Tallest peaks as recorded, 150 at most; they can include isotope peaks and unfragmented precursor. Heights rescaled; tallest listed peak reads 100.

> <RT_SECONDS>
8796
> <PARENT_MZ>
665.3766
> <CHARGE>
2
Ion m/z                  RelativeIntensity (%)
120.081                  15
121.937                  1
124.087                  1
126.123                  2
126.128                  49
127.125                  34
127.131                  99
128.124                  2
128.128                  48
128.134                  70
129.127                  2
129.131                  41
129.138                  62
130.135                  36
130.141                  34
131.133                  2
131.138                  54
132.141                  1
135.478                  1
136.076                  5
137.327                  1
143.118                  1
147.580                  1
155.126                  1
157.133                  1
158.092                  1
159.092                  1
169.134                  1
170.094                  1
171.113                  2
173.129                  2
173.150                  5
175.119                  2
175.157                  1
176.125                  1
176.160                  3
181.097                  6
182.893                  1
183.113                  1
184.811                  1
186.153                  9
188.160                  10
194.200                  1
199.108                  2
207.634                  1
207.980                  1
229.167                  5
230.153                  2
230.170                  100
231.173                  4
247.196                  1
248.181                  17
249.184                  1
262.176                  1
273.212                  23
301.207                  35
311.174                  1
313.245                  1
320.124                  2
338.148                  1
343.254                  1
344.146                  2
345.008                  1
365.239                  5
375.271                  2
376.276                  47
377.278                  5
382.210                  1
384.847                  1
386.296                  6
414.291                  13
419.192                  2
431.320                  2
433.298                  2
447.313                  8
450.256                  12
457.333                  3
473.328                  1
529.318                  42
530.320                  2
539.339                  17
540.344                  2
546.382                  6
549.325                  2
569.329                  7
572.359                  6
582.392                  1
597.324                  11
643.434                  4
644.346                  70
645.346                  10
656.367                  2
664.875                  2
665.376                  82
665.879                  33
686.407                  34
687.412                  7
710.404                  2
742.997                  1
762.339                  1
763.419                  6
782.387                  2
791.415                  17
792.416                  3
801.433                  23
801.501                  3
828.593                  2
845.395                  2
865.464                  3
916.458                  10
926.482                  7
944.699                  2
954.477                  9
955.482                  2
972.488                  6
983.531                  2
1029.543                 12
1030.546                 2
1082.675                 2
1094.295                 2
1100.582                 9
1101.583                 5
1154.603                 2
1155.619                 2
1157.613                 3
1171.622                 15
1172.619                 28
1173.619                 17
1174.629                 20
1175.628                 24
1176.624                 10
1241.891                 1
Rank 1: [TMT6plex]-ALDDFYK[TMT6plex]
Match probability: 0.99
Modified residues: a TMT 6/10/11-plex tag on the N-terminus and a TMT 6/10/11-plex tag on K7; Error: +0.3 ppm; Cleavages seen: 6 of 6; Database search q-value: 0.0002; Protein's organism: Homo sapiens; Observed mass: 1328.739 Da
Fragment assignments: 230.170 intact tag; 127.131 reporter ion; 665.376 parent 2+; 128.134 reporter ion; 644.346 b4; 129.138 reporter ion; 131.138 reporter ion; 126.128 reporter ion; 128.128 reporter ion; 376.276 y1; 529.318 b3; 129.131 reporter ion; 130.135 reporter ion; 301.207 b1; 130.141 reporter ion; 686.407 y3; 127.125 reporter ion; 665.879 parent 2+ iso1; 273.212 a1; 801.433 y4; 539.339 y2; 791.415 b5; 120.081 imm F; 414.291 b2; 1029.543 y6; 645.346 b4 iso1; 916.458 y5; 954.477 b6; 687.412 y3 iso1; 926.482 a6; 386.296 a2; 763.419 a5; 377.278 y1 iso1; 136.076 imm Y; 231.173 intact tag iso1; 792.416 b5 iso1; 1030.546 y6 iso1; 656.367 parent-H2O 2+; 955.482 b6 iso1; 129.127 reporter ion; 344.146 LDD internal; 126.123 reporter ion; 530.320 b3 iso1; 128.124 reporter ion; 131.133 reporter ion; 540.344 y2 iso1; 132.141 reporter ion iso1

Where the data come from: Species of origin: Homo sapiens. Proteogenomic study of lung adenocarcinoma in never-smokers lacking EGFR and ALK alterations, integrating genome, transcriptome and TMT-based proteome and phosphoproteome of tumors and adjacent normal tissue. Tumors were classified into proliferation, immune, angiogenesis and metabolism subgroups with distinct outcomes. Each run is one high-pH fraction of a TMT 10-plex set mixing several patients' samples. Conditions of this sample: material: lung tissue; clinical group: never-smoker lung adenocarcinoma without EGFR or ALK alteration; extract: tryptic peptides, high-pH reversed-phase fraction, global proteome; fraction: 19. Proteolysis was carried out with trypsin. The spectra come from Q Exactive, and fragmentation was by HCD.